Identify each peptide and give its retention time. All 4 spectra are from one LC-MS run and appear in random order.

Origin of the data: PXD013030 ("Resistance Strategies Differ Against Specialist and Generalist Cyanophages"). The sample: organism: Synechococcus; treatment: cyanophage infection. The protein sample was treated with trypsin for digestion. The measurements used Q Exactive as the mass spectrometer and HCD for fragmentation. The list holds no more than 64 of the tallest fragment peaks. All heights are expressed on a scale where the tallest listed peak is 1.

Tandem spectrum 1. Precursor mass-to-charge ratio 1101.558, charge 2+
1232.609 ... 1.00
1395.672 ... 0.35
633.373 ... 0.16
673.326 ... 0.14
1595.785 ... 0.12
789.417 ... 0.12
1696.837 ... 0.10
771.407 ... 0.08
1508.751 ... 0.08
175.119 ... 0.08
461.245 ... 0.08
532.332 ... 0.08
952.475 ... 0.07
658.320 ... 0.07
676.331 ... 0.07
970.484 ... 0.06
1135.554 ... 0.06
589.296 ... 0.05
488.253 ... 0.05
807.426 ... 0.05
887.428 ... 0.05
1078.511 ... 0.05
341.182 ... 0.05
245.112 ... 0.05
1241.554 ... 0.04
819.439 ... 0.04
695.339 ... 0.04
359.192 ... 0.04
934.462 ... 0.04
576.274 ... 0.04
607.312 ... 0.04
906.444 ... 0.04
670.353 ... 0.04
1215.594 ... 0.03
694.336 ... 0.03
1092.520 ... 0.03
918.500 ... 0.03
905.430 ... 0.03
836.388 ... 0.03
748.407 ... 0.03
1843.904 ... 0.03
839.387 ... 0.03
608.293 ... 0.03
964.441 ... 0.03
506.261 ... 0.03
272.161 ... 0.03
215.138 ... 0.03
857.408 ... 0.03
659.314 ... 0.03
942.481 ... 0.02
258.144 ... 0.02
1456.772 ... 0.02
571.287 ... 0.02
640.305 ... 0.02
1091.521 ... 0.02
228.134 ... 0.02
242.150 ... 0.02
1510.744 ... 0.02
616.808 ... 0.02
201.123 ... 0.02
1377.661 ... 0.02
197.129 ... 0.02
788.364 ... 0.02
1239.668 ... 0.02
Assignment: SGITFTSLYPGC[+57.0215]VADTPLFR
Confidence: 0.90
Assignments:
1232.609	y11
1395.672	y12
633.373	y5
1595.785	y14
789.417	b8-18
1696.837	y15
1508.751	y13
175.119	y1
532.332	y4
952.475	b9-18
676.331	b7-18
970.484	b9
1135.554	y10
589.296	b6-18
488.253	b5-18
807.426	b8
341.182	b4-18
819.439	y7
359.192	b4
607.312	b6
1215.594	y11-17
694.336	b7
918.500	y8
748.407	y6
1843.904	y16
608.293	y11-17^2+
506.261	b5
272.161	GIT internal
215.138	IT internal
258.144	b3
616.808	y11^2+
201.123	SL internal
1377.661	y12-18
197.129	IT-18 internal
Eluted at 220.9 min

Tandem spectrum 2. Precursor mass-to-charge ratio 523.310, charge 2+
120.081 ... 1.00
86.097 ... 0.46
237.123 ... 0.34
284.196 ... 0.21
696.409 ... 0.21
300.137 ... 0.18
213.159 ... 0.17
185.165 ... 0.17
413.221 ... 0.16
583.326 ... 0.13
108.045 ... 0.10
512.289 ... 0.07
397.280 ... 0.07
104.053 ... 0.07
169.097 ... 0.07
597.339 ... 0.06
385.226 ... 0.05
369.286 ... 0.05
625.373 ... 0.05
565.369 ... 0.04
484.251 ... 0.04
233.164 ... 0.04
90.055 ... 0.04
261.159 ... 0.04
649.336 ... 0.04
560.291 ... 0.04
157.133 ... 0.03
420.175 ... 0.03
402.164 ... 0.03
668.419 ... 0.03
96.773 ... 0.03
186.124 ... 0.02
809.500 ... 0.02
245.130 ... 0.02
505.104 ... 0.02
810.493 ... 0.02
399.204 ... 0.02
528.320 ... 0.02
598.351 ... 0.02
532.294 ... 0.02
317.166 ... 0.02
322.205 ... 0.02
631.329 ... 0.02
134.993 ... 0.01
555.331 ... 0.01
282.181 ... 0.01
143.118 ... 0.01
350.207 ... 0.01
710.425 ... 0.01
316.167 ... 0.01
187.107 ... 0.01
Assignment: VLAIPAMLFA
Confidence: 0.99
Assignments:
120.081	Imm-F
86.097	Imm-L/I
237.123	y2
284.196	b3
696.409	b7
300.137	PAM internal
213.159	b2
185.165	a2
413.221	IPAM internal
397.280	b4
104.053	Imm-M
169.097	PA internal
369.286	a4
565.369	b6
233.164	LF-28 internal
90.055	y1
261.159	LF internal
649.336	y6
560.291	PAMLF internal
668.419	a7
809.500	b8
245.130	ML internal
282.181	AIP internal
350.207	y3
316.167	AML internal
Eluted at 226.5 min

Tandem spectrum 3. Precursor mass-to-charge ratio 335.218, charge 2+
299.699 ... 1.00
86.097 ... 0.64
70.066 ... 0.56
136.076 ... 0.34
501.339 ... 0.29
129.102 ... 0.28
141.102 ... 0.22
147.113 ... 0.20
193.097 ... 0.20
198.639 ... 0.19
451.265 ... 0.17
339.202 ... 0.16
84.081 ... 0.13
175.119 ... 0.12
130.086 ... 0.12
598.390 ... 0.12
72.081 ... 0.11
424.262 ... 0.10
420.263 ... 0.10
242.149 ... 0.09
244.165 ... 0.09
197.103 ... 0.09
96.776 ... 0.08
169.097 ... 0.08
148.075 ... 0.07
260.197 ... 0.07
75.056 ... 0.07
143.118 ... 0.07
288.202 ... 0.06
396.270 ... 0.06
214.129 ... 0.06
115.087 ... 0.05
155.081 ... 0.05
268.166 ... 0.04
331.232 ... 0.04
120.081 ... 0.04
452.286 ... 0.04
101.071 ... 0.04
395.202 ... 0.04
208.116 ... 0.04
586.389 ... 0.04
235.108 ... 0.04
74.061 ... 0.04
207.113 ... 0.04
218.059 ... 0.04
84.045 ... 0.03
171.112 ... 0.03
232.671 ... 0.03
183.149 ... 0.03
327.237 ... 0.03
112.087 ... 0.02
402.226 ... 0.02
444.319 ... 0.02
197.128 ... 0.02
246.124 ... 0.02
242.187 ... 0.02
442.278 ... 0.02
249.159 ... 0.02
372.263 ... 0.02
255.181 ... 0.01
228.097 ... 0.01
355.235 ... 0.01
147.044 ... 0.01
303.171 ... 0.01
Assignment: APGLAIK
Confidence: 0.99
Assignments:
299.699	y6^2+
86.097	Imm-L/I
70.066	Imm-P
501.339	y5
129.102	y1-18
141.102	a2
147.113	y1
339.202	b4
84.081	Imm-K-17
130.086	y1-17
598.390	y6
242.149	GLA internal
169.097	b2
260.197	y2
143.118	GL-28 internal
155.081	PG internal
268.166	PGL internal
331.232	y3
452.286	PGLAI internal
171.112	GL internal
444.319	y4
242.187	y2-18
355.235	GLAI internal
Eluted at 77.0 min

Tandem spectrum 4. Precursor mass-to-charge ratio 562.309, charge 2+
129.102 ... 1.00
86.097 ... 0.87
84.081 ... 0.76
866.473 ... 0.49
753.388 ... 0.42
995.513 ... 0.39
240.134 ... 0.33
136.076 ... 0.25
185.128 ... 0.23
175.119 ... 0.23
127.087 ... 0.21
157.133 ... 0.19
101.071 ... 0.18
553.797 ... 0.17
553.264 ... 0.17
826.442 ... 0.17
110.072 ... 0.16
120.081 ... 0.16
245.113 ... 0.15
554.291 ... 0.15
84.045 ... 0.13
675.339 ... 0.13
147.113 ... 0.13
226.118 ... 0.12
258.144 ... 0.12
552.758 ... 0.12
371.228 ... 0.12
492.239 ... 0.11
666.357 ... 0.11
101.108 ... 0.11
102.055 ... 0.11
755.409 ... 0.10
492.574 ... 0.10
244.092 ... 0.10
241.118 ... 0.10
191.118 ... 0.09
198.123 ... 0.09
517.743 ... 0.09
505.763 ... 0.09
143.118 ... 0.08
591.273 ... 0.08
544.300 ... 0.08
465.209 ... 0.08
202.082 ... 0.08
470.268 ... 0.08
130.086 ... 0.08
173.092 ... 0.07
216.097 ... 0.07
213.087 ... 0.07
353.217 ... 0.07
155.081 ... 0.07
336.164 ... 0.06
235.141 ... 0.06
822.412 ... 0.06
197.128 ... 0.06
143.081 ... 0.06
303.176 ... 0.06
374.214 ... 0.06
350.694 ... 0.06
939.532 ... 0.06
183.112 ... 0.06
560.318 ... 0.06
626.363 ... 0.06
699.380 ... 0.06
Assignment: KEISLSQYR
Confidence: 0.99
Assignments:
86.097	Imm-L/I
84.081	Imm-K-17
866.473	y7
753.388	y6
995.513	y8
240.134	b2-18
136.076	Imm-Y
175.119	y1
101.071	Imm-Q
553.797	p-17^2+
84.045	Imm-E-18
258.144	b2
371.228	b3
666.357	y5
101.108	a1
102.055	Imm-E
241.118	b2-17
353.217	b3-18
Eluted at 85.5 min